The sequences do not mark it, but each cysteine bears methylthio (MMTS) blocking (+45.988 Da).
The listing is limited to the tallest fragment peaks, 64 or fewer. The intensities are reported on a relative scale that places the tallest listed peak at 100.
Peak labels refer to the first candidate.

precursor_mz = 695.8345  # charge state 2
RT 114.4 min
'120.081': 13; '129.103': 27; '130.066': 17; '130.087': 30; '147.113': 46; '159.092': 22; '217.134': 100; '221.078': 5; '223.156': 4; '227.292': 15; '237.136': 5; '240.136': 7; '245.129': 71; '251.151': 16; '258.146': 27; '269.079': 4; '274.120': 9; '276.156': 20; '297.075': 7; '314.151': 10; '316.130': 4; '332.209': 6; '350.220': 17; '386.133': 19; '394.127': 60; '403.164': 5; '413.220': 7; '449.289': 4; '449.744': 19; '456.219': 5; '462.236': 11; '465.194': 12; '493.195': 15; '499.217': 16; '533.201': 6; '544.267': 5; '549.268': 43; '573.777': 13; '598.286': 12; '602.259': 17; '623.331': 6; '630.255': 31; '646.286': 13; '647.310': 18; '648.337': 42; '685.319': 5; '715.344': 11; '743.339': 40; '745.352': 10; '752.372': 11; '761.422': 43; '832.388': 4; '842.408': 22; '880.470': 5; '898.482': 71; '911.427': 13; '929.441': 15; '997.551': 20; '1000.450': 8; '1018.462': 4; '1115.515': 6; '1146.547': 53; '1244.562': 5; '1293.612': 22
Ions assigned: y1 (147.113); y2 (276.156); y3 (462.236); y4 (549.268); y5 (648.337); y6 (761.422); y7 (898.482); y7^2 (449.744); y8 (997.551); y9 (1146.547); y9^2 (573.777); y10 (1293.612); y10^2 (647.310); b2 (245.129); b3 (394.127); b4 (493.195); b5 (630.255); b6 (743.339); b7 (842.408); b8 (929.441); b9 (1115.515); b10 (1244.562); y1-H2O (129.103); y1-NH3 (130.087); y2-H2O (258.146); y7-H2O (880.470); b8-H2O (911.427); b8-H2O^2 (456.219); a2 (217.134); a5 (602.259); a6 (715.344); internal HL-CO (223.156); internal VH (237.136); internal HL (251.151); internal FC-CO (269.079); internal SW (274.120); internal FC (297.075); internal WE (316.130); internal VHL (350.220); internal CVH (386.133); internal SWE (403.164); internal VHLV (449.289); internal CVHL (499.217); internal FCVH (533.201); imm. F (120.081); imm. W (159.092)
Match: PFCVHLVSWEK (0.99)
Mods: only the fixed ones; Calculated monoisotopic mass: 1389.6573 Da; Error: -2.1 ppm; Share of listed intensity explained: 87%; Bonds covered: 10 of 10; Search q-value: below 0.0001; Measured neutral mass: 1389.654 Da; Termini: one end was not made by the enzyme; Residues the ladder does not order: none

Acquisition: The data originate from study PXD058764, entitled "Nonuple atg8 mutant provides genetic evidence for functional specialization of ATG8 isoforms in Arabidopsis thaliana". Sample source (organism): Arabidopsis thaliana. The sample: strain: Col-0; material: seedlings, 7-day-old; extract: streptavidin pull-down of biotinylated proteins, on-bead trypsin digest. Peptides were produced with trypsin as the protease. Mass spectrometer Orbitrap Exploris 480, fragmentation HCD.